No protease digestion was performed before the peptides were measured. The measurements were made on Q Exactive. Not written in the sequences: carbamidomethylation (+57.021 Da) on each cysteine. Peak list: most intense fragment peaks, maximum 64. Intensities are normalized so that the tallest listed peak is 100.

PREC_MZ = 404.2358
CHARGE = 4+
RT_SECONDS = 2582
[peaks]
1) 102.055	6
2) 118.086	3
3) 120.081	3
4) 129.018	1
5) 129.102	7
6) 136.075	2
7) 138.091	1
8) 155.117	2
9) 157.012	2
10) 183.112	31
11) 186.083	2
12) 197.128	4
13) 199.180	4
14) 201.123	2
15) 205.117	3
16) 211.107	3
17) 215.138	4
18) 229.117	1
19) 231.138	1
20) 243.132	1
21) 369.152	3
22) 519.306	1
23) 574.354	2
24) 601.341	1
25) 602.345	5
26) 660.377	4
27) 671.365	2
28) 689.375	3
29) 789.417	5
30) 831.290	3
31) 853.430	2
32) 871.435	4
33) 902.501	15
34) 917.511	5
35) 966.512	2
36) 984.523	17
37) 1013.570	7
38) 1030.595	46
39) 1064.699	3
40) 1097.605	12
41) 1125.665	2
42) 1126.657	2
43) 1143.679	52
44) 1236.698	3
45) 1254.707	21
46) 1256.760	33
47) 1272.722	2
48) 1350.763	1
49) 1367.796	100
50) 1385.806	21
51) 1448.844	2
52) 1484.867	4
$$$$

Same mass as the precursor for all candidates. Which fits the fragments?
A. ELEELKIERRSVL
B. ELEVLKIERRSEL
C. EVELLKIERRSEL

C.

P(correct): 99%
Peak labels: 1367.80: y11-H2O, 1143.68: y9, 1030.60: y8, 1256.76: y10, 1385.81: y11, 902.50: y7, 1013.57: y8-NH3, 102.06: a1, 789.42: y6, 1484.87: y12, 660.38: y5, 211.11: b2-H2O, 1126.66: y9-NH3, 201.12: a2, 1125.67: y9-H2O, 243.13: y2-H2O, 229.12: b2